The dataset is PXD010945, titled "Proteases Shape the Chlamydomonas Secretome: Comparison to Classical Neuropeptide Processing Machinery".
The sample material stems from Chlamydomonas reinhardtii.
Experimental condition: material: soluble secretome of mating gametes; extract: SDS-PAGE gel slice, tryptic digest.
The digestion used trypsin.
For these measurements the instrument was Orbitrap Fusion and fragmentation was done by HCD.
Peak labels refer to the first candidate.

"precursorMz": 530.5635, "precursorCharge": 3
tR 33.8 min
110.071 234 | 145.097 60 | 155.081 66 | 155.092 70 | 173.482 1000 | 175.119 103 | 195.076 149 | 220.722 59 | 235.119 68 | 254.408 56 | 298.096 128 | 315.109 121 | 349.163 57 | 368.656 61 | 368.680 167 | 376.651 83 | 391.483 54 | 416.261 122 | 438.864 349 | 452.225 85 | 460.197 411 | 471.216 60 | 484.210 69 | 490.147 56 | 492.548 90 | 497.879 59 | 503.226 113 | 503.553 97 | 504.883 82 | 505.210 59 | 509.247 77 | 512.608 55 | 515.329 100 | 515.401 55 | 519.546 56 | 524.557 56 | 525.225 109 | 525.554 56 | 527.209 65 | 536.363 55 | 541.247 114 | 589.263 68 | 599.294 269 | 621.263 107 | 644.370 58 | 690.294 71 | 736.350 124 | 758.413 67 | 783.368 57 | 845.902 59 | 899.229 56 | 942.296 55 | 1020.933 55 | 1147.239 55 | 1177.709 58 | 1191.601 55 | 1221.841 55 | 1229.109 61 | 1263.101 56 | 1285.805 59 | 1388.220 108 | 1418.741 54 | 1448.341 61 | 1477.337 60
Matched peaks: 175.119 is y1 +R, 452.225 is y3 +NY, 599.294 is y4 +F, 736.350 is y5 +H, 368.680 is y5^2, 541.247 is y8^2 +PTM(ox), 621.263 is y9^2 +C(cam), 460.197 is y10^3 +H, 492.548 is y11^3 +P, 349.163 is b3 +NPH, 484.210 is y7-NH3^2, 509.247 is y8-CH4SO^2, 589.263 is y9-CH4SO^2, 195.076 is b2-NH3, 524.557 is precursor-H2O^3, 110.071 is Imm-H
Peptide: NPHC(cam)PTM(ox)HFNYR
Assignment confidence: very high, 99%
Mods: carbamidomethylation on C4 and oxidation on M7; Chemical formula: C68H96N22O19S2; Intensity explained: 32%; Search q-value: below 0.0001; Protein match: coproporphyrinogen oxidase (Cpx1, Q9S7V1); Location: 163-174; Taxon: Chlamydomonas reinhardtii; Measured neutral mass: 1588.669 Da